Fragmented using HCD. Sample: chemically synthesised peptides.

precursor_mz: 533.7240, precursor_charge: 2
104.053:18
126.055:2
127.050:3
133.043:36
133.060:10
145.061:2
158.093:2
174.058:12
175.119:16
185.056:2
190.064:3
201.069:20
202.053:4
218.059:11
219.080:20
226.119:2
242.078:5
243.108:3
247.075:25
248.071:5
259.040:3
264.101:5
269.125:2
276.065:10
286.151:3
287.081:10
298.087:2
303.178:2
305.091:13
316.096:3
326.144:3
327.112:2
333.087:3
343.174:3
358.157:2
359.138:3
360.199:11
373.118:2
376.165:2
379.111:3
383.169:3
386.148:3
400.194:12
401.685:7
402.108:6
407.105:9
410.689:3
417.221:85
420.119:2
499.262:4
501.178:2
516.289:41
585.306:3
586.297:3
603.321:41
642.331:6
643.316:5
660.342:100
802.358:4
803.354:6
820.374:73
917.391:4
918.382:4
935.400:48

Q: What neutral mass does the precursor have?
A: First m/z − 1.00728, then × 2: 1065.433 Da.

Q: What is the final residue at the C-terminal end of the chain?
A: Arginine [R].

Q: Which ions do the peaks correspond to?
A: imm. M = 104.05, int GS-H2O = 127.05, imm. C(cam) = 133.04, int GS = 145.06, y1-NH3 = 158.09, y1 = 175.12, int C(cam)G-CO = 190.06, int C(cam)G = 218.06, a2 = 219.08, int GGQ = 243.11, b2 = 247.08, int DC(cam)-CO = 248.07, int DC(cam) = 276.07, y2-NH3 = 286.15, int C(cam)GS-H2O = 287.08, y2 = 303.18, int C(cam)GS = 305.09, int DC(cam)G = 333.09, y3-NH3 = 343.17, y3 = 360.20, a3 = 379.11, y4-NH3 = 400.19, y8-H2O++ = 401.69, b3 = 407.11, y8++ = 410.69, y4 = 417.22, int DC(cam)GS = 420.12, y5-NH3 = 499.26, y5 = 516.29, y6-H2O = 585.31, y6-NH3 = 586.30, y6 = 603.32, y7-H2O = 642.33, y7-NH3 = 643.32, y7 = 660.34, y8-H2O = 802.36, y8-NH3 = 803.35, y8 = 820.37, y9-H2O = 917.39, y9-NH3 = 918.38, y9 = 935.40

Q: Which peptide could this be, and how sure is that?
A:
1. MDC(cam)GSVGGQR (99%)

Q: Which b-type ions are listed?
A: b2 and b3.

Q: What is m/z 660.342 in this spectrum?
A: That peak, m/z 660.342, is y7: the last 7 residues (GSVGGQR), charge 1+.